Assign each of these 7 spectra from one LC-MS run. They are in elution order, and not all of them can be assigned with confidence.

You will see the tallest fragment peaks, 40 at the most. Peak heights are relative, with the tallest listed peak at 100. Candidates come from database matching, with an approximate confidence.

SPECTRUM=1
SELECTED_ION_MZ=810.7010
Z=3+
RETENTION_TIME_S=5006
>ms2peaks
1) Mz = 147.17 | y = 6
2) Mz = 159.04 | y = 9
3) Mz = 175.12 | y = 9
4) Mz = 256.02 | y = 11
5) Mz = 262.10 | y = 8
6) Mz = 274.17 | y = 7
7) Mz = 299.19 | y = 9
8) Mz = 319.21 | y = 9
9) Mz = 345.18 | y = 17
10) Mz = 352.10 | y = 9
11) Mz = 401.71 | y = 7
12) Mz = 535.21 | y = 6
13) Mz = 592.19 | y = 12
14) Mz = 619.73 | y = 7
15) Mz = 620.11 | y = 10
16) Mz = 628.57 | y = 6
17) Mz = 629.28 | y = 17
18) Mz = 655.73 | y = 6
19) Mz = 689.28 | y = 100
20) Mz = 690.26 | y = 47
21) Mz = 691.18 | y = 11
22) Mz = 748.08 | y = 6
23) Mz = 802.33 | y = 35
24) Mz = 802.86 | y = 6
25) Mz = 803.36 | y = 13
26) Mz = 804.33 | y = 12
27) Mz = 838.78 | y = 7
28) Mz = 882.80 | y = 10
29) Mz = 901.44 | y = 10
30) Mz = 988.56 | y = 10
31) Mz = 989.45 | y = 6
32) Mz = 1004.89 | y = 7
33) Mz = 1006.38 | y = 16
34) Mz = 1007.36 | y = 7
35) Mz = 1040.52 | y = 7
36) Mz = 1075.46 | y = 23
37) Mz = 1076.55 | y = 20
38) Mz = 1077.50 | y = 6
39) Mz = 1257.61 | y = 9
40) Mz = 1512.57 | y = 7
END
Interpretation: KAVQN[Deamidated]SC[Carbamidomethyl]GC[Carbamidomethyl]YSVSSVLPGC[Carbamidomethyl]AER - 75% / KAVQ[Deamidated]NSC[Carbamidomethyl]GC[Carbamidomethyl]YSVSSVLPGC[Carbamidomethyl]AER - 25%
These differ only in where the modification sits.
Fragment assignments (first sequence): y1 at 175.12, b3 at 299.19, y6++ at 345.18, y7++ at 401.71, y4 at 535.21, y5 at 592.19, b11-H2O++ at 619.73, b11++ at 628.57, b6 at 629.28, y6 at 689.28, y6 M+1 at 690.26, y7 at 802.33, y8 at 901.44, y9 at 988.56, b9 at 1006.38, b9 M+1 at 1007.36, y10 at 1075.46, b14-NH3 at 1512.57

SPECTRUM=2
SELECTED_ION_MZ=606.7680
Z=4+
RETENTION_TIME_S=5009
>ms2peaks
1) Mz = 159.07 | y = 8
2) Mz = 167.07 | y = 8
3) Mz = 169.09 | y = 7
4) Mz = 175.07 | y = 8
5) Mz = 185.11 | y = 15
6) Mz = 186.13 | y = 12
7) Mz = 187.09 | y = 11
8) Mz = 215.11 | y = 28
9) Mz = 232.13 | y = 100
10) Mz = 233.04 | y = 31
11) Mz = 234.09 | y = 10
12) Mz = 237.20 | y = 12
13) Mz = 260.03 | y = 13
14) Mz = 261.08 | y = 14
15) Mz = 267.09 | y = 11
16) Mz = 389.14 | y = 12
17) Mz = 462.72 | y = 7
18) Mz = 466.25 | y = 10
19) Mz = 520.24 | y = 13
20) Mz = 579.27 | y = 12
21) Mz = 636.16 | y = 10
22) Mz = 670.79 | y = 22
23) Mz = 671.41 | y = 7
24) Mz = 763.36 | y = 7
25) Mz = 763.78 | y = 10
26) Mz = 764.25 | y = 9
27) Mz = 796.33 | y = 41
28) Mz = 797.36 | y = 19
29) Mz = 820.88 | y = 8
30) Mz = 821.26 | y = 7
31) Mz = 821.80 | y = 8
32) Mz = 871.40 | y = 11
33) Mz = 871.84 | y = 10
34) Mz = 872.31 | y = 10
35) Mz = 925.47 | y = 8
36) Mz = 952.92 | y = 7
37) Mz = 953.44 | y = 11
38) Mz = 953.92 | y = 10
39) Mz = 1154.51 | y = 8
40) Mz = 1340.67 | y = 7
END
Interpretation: C[Carbamidomethyl]VEMYTDGKWN[Deamidated]DKGC[Carbamidomethyl]LQYR - 95%
Calculated monoisotopic mass: 2423.0344 Da; Precursor mass error: +3.5 ppm; Protein match: Pulmonary surfactant-associated protein A (Sftpa1, P35242); Protein positions: 224-242
Fragment assignments: imm(W) at 159.07, y1 at 175.07, a2 at 232.13, b2 at 260.03, b3 at 389.14, y7++ at 462.72, y3 at 466.25, b4 or y8++ at 520.24, y4 at 579.27, y10++ at 670.79, y12++ at 763.78, y6 at 796.33, y6 M+1 at 797.36, y13++ at 820.88, y14++ at 871.40, y15++ at 952.92, y9 at 1154.51, y10 at 1340.67

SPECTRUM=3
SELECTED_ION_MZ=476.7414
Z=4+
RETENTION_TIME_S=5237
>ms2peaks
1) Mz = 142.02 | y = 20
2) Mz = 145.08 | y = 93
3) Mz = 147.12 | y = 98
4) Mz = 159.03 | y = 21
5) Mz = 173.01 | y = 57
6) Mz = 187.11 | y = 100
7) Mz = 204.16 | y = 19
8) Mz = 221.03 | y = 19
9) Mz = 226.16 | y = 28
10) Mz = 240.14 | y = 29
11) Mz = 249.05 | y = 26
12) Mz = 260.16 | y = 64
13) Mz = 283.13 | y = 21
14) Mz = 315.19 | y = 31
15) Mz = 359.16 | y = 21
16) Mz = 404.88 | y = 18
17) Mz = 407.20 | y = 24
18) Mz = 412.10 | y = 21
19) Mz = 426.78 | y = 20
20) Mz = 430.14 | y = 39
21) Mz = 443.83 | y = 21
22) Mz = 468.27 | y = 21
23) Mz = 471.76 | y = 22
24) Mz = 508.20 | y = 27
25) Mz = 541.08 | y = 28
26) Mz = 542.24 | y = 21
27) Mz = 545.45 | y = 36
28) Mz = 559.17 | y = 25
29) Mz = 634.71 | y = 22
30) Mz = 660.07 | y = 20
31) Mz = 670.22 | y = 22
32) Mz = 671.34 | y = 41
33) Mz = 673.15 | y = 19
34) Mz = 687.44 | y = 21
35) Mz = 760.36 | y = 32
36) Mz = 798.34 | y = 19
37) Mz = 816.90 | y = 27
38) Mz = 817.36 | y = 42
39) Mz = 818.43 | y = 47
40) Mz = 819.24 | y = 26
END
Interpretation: GDVN[Deamidated]GEKEQKFYTFLK - 95%
Calculated monoisotopic mass: 1902.9363 Da; Precursor mass error: +0.1 ppm; Protein match: Glutathione peroxidase 3 (Gpx3, P46412); Protein positions: 138-153
Fragment assignments: a2 at 145.08, y1 at 147.12, b2 at 173.01, y3++ at 204.16, y2 at 260.16, a4 or y8+++ at 359.16, y3 at 407.20, b11+++ at 412.10, y4 at 508.20, y5 at 671.34, y13++ at 817.36, y6 at 818.43, y6 M+1 at 819.24

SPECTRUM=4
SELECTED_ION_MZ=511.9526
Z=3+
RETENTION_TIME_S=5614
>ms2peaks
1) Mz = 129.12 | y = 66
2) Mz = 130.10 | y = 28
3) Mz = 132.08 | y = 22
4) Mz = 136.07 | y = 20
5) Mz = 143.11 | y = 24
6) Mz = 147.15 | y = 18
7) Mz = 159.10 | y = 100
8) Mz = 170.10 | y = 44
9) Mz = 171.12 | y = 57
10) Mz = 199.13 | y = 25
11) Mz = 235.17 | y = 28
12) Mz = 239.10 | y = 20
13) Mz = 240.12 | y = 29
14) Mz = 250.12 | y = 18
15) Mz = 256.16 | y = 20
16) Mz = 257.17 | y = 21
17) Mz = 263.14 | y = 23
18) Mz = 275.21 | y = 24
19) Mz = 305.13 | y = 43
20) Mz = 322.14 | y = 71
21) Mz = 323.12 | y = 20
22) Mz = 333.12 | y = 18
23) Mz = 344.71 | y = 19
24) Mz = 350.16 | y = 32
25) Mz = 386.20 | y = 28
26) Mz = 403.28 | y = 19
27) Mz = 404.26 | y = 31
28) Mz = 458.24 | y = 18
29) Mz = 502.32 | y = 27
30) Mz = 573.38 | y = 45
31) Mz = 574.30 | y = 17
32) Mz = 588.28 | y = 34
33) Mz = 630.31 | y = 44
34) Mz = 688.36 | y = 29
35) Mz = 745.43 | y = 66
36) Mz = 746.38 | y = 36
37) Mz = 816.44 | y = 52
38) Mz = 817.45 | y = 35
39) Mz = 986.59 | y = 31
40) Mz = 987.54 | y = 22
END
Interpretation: WYVVGLAGN[Deamidated]AVQKK - 95%
Calculated monoisotopic mass: 1532.8351 Da; Precursor mass error: +0.6 ppm
Fragment assignments: y1-H2O at 129.12, imm(Y) at 136.07, y1 at 147.15, imm(W) at 159.10, y2-H2O at 257.17, y2 at 275.21, a2 at 322.14, y6++ at 344.71, b2 at 350.16, y3-NH3 or b7-H2O++ at 386.20, y3 at 403.28, y4 at 502.32, y5 at 573.38, y5 M+1 at 574.30, b12++ at 630.31, y6 at 688.36, y7 at 745.43, y7 M+1 at 746.38, y8 at 816.44, y8 M+1 at 817.45, y10 at 986.59, y10 M+1 at 987.54

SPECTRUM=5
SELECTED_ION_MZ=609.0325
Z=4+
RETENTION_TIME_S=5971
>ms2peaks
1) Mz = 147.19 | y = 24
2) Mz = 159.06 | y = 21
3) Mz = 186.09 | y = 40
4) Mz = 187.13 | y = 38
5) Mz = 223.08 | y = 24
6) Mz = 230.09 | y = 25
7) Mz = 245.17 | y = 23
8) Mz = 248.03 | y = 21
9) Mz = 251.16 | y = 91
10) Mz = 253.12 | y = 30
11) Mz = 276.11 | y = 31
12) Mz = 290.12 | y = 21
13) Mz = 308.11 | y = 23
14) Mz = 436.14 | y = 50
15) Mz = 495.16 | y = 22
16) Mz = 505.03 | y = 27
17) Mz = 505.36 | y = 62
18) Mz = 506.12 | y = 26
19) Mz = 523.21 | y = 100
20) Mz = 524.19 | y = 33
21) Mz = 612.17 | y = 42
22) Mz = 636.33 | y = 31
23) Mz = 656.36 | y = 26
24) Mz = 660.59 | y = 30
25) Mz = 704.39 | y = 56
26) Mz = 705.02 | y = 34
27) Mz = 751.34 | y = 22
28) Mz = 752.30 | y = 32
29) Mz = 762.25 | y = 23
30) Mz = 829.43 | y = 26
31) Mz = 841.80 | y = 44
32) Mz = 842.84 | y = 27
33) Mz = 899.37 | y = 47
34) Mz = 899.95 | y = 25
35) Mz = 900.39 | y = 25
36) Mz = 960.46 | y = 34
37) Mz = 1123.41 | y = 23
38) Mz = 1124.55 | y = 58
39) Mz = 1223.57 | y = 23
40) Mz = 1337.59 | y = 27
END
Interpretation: HLGQSLDC[Carbamidomethyl]NANVYMRPWEN[Deamidated]K - 35% / HLGQSLDC[Carbamidomethyl]NAN[Deamidated]VYMRPWENK - 30% / HLGQSLDC[Carbamidomethyl]N[Deamidated]ANVYMRPWENK - 20%
These differ only in where the modification sits.
Fragment assignments (first sequence): y1 at 147.19, imm(W) at 159.06, a2 at 223.08, y2-NH3 at 245.17, b2 at 251.16, b5-H2O++ at 253.12, b3-H2O at 290.12, b3 at 308.11, b4 at 436.14, a5 at 495.16, b5 at 523.21, b5 M+1 at 524.19, y9++ at 612.17, b6 at 636.33, y5-H2O at 656.36, y11++ at 705.02, b7 at 751.34, y12++ at 762.25, y13++ at 841.80, y14++ at 899.37, y8 at 1124.55, y9 at 1223.57, y10 at 1337.59

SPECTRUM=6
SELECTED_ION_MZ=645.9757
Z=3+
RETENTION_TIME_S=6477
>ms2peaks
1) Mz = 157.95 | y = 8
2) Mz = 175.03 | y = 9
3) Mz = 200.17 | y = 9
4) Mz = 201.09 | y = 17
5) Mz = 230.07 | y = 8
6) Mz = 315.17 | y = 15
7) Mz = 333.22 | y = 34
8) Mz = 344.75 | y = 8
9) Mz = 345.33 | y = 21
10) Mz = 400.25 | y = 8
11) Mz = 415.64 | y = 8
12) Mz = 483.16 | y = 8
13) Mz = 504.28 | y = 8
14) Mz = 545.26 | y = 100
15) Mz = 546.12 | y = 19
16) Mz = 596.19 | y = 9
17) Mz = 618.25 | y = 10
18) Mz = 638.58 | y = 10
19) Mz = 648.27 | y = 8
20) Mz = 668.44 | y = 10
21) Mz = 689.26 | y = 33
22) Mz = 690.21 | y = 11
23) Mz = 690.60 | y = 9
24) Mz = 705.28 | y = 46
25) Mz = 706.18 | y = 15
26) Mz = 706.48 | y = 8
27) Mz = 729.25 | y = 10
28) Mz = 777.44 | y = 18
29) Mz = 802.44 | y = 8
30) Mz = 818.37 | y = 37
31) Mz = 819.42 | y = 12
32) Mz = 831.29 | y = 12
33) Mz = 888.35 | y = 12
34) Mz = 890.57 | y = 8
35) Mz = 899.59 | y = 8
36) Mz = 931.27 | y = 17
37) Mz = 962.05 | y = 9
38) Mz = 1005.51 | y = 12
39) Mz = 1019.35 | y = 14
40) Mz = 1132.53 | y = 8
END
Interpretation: N[Deamidated]LKQEDFELLC[Carbamidomethyl]PDGTR - 75% / NLKQ[Deamidated]EDFELLC[Carbamidomethyl]PDGTR - 15%
These differ only in where the modification sits.
Fragment assignments (first sequence): y1 at 175.03, a2 at 201.09, y3-H2O at 315.17, y3 at 333.22, y5 at 545.26, y5 M+1 at 546.12, b5-H2O or y10-NH3++ at 596.19, y6 at 705.28, y6 M+1 at 706.18, b6 at 729.25, b13++ at 802.44, y7 at 818.37, y7 M+1 at 819.42, b14++ at 831.29, y8 at 931.27, b8 at 1005.51

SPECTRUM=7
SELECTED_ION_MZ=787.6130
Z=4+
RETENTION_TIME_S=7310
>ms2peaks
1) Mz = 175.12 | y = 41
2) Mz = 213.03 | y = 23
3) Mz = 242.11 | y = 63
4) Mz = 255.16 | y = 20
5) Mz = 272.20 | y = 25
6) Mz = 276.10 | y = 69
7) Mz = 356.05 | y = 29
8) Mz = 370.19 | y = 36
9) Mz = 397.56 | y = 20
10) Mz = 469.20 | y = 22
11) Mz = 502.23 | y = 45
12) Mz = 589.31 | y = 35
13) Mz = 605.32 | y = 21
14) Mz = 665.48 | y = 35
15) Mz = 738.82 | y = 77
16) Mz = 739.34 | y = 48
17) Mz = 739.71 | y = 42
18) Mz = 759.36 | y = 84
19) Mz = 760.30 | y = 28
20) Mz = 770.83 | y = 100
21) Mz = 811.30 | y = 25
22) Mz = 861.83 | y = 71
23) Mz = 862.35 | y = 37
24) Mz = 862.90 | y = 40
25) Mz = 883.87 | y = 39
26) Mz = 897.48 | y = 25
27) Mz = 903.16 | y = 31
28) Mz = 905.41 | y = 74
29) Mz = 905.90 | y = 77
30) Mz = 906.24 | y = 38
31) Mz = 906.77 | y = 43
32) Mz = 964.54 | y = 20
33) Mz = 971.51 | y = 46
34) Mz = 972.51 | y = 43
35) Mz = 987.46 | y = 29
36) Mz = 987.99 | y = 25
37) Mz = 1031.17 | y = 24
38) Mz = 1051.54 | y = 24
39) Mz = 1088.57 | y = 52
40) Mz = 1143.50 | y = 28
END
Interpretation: LQNLDGTC[Carbamidomethyl]ADSYSFVFSRDPN[Deamidated]GLSPETR - 95%
Calculated monoisotopic mass: 3146.4251 Da; Precursor mass error: -0.7 ppm; Protein match: Retinol-binding protein 4 (Rbp4, Q00724); Protein positions: 140-167
Fragment assignments: y1 at 175.12, b2 at 242.11, y2 at 276.10, b3 at 356.05, b4 at 469.20, y4 at 502.23, y5 at 589.31, y12++ at 665.48, y13++ at 738.82, y7 at 759.36, y7 M+1 at 760.30, y15++ at 861.83, y16++ at 905.90, y9 at 971.51, y17++ at 987.46

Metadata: The biological material was derived from Mus musculus. Enzyme used for proteolysis: trypsin. Fragments were measured at unit resolution, so match them within 0.5 m/z.